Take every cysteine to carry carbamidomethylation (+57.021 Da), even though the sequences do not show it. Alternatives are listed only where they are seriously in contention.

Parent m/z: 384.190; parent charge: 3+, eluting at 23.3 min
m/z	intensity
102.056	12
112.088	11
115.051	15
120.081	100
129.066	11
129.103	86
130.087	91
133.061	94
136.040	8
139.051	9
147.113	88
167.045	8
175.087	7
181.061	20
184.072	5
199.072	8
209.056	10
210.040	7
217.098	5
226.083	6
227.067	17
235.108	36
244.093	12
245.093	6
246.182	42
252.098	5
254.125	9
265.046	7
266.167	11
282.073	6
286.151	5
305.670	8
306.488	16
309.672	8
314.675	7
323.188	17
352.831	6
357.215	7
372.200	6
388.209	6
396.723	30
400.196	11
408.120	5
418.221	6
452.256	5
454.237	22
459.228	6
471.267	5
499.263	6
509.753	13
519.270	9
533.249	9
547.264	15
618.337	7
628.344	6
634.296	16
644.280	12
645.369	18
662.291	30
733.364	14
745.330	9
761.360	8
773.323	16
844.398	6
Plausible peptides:
1. DQDFNREVK - 99%
Modified residues: none; Matched intensity: 58%; Cleavages seen: 6 of 8; Species: Equus caballus
Peak annotations:
102.056	12	E immonium
112.088	11	R-NH3 immonium
115.051	15	unassigned
120.081	100	F immonium
129.066	11	unassigned
129.103	86	y1-H2O
130.087	91	y1-NH3
133.061	94	unassigned
136.040	8	unassigned
139.051	9	unassigned
147.113	88	y1
167.045	8	unassigned
175.087	7	unassigned
181.061	20	unassigned
184.072	5	unassigned
199.072	8	unassigned
209.056	10	unassigned
210.040	7	unassigned
217.098	5	unassigned
226.083	6	b2-H2O
227.067	17	b2-NH3
235.108	36	unassigned
244.093	12	b2
245.093	6	unassigned
246.182	42	y2
252.098	5	unassigned
254.125	9	unassigned
265.046	7	unassigned
266.167	11	y4++
282.073	6	unassigned
286.151	5	int RE
305.670	8	unassigned
306.488	16	unassigned
309.672	8	unassigned
314.675	7	y5-NH3++
323.188	17	y5++
352.831	6	unassigned
357.215	7	y3-H2O
372.200	6	unassigned
388.209	6	y6-NH3++
396.723	30	y6++
400.196	11	int NRE
408.120	5	unassigned
418.221	6	int FNR
452.256	5	unassigned
454.237	22	y7++
459.228	6	unassigned
471.267	5	unassigned
499.263	6	int NREV
509.753	13	y8-NH3++
519.270	9	unassigned
533.249	9	int DFNR
547.264	15	int FNRE
618.337	7	unassigned
628.344	6	y5-NH3
634.296	16	unassigned
644.280	12	unassigned
645.369	18	y5
662.291	30	unassigned
733.364	14	unassigned
745.330	9	unassigned
761.360	8	unassigned
773.323	16	unassigned
844.398	6	unassigned

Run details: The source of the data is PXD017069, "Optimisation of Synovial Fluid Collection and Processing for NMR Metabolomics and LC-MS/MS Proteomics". Sample organism: Equus caballus. Recorded for this sample: material: synovial fluid; digestion: Lys-C then trypsin. Proteolysis was carried out with trypsin. Spectra were acquired on Q Exactive.